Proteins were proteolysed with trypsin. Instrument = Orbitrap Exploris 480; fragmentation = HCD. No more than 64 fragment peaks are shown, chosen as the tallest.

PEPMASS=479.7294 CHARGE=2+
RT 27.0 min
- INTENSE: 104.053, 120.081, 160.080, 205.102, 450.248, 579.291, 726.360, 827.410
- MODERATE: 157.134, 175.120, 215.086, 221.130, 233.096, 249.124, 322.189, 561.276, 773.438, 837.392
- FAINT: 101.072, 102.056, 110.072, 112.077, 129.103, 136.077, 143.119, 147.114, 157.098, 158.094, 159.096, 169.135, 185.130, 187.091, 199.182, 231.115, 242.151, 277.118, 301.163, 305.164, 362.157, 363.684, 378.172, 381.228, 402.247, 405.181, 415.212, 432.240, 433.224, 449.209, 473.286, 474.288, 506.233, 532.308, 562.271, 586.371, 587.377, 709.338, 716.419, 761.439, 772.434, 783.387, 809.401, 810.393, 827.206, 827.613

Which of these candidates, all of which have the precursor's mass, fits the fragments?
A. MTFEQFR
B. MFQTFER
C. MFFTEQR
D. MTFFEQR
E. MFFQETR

Final answer: A, MTFEQFR.

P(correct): 0.99
Fragment annotation:
  101.07 immonium Q
  102.06 immonium E
  104.05 immonium M
  120.08 immonium F
  158.09 y1-NH3+
  175.12 y1+
  205.10 a2+
  215.09 b2-H2O+
  221.13 internal-TF-CO
  231.12 internal-TF-H2O
  233.10 b2+
  249.12 internal-TF
  277.12 internal-FE
  305.16 y2-NH3+
  322.19 y2+
  362.16 b3-H2O+
  363.68 y5++
  405.18 internal-FEQ
  432.24 y3-H2O+
  433.22 y3-NH3+
  450.25 y3+
  561.28 y4-H2O+
  562.27 y4-NH3+
  579.29 y4+
  709.34 y5-NH3+
  726.36 y5+
  809.40 y6-H2O+
  827.41 y6+